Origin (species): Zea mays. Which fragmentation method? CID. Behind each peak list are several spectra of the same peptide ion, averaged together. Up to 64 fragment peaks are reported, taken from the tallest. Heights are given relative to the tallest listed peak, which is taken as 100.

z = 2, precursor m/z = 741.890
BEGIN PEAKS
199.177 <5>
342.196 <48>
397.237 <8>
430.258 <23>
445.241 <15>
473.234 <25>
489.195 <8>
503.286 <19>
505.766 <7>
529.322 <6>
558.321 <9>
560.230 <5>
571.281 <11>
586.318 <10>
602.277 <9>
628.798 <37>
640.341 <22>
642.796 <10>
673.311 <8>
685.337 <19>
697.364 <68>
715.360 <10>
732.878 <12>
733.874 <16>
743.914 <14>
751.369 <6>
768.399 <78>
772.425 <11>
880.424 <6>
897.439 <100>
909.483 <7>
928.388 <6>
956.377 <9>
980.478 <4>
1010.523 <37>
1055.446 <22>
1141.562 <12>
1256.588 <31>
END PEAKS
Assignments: {"y8": 897.439, "y7": 768.399, "y6": 697.364, "b3": 342.196, "y11^2+": 628.798, "y9": 1010.523, "y11": 1256.588, "b4": 473.234, "y5": 640.341, "y4": 503.286, "y12^2+": 685.337, "a4": 445.241, "precursor-H2O^2+": 732.878, "y10": 1141.562, "y10^2+": 571.281, "b5": 586.318, "b6": 715.360, "a5": 558.321, "DMLE internal": 489.195, "y9^2+": 505.766, "y7-NH3": 751.369, "a2": 199.177, "b9": 980.478}
Best candidate: LIDMLEAGHTNLR
Confidence in the match: 99%
Molecular formula: C63H107N19O20S
Residues whose order the peaks leave open: T10-R13